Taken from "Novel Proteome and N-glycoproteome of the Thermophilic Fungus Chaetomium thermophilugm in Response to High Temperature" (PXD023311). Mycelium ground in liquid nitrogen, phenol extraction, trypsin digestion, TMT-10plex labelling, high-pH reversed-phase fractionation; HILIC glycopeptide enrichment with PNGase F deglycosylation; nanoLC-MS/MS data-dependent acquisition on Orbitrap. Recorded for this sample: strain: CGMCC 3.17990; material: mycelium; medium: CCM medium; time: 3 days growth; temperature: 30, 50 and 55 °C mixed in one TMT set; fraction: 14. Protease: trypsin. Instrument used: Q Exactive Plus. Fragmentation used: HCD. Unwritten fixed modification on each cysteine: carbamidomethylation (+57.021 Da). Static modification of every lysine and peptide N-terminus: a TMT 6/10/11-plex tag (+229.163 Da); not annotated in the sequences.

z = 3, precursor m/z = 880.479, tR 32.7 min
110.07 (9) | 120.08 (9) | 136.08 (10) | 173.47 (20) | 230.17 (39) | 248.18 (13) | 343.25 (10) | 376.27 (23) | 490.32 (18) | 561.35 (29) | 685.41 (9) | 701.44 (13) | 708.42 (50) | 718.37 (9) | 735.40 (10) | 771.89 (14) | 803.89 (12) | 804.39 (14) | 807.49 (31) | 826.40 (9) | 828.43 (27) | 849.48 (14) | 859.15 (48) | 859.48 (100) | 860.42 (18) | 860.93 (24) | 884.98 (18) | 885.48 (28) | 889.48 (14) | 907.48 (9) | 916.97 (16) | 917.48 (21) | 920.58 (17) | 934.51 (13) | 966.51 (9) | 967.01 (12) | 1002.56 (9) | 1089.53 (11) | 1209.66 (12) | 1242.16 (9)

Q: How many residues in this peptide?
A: Length: 18 residues.

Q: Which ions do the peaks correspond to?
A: y1 +K 376.27, y2 +N 490.32, y3 +A 561.35, y4 +F 708.42, y5 +V 807.49, y6 +L 920.58, b1 +I 343.25, b4 +LND 685.41, b11^2 803.89, b13^2 +LL 916.97, b14^2 +V 966.51, precursor-64^3 859.15, Imm-F 120.08, intact tag 230.17, b11^2 M+1 804.39, precursor-64^3 M+1 859.48, b13^2 M+1 917.48, b14^2 M+1 967.01

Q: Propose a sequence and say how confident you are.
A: ILNDREM[Oxidation]SECLLLVFANK - 0.99

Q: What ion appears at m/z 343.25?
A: m/z 343.25 = b1; the first residue (I), charge 1+.

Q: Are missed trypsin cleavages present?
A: After R5; 1 in total.

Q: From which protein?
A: Putative ADP-ribosylation factor (CTHT_0041850, G0SAD1, Chaetomium thermophilum), residues 112 to 129.